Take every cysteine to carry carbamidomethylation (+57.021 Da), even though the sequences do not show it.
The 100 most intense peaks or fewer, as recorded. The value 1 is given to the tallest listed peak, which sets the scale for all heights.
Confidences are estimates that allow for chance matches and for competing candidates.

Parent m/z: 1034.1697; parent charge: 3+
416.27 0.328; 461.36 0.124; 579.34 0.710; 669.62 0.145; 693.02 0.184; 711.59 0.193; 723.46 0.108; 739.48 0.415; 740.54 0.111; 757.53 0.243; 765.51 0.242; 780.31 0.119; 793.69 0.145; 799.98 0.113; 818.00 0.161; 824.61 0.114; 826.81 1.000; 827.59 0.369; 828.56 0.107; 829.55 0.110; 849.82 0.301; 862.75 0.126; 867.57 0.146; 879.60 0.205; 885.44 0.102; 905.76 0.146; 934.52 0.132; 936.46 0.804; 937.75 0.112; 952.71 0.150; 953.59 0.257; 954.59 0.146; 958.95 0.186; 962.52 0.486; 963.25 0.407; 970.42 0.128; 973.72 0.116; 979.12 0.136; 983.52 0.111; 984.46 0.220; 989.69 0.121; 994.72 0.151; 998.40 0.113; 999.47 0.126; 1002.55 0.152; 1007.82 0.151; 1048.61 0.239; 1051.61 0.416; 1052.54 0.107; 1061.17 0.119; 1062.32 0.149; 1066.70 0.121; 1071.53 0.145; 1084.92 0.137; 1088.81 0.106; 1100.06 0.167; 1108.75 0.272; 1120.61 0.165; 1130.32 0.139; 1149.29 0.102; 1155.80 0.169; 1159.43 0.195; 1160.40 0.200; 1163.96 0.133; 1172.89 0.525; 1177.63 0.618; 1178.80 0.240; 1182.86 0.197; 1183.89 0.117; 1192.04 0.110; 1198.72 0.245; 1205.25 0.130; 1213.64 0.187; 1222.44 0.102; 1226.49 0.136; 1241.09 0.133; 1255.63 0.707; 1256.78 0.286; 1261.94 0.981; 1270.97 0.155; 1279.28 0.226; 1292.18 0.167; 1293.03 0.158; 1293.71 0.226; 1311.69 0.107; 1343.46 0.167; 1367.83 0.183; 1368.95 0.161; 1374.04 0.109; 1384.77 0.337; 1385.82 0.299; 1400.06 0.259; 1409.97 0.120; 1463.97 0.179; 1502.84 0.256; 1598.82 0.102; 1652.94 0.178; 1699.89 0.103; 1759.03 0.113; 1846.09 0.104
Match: ESLTLNVQYEPEVTIEGFDGNWYLQR (near certain, 99%)
Modifications: none | Formula: C140H206N34O46 | Precursor mass error: +1.5 ppm | Backbone bonds with an ion: 18 of 25 | Measured neutral mass: 3099.487 Da | Stretches of unproven order: E1-L5, P11-E12, T14-I15, L24-Q25
Matched peaks: 416.27 y3; 579.34 y4; 765.51 y5; 879.60 y6; 936.46 y7; 1051.61 y8; 1198.72 y9; 1255.63 y10; 1384.77 y11; 693.02 y11 2+; 1598.82 y13; 799.98 y13 2+; 849.82 y14 2+; 962.52 y16 2+; 1108.75 y18 2+; 1172.89 y19 2+; 1222.44 y20 2+; 1279.28 y21 2+; 757.53 b7; 1048.61 b9; 1177.63 b10; 1502.84 b13; 1846.09 b16; 1261.94 b22 2+; 1343.46 b23 2+; 1463.97 b25 2+; 739.48 b7-H2O; 867.57 b8-H2O; 740.54 b7-H2O isotope; 1052.54 y8 isotope; 1178.80 b10 isotope; 1256.78 y10 isotope; 1385.82 y11 isotope

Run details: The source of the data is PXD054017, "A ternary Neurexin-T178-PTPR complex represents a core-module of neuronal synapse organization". Species listed for the study: Mus musculus and Rattus norvegicus. Digestion enzyme: trypsin. Acquired with CID fragmentation. Fragment masses are of low resolution, good to about 0.5 m/z.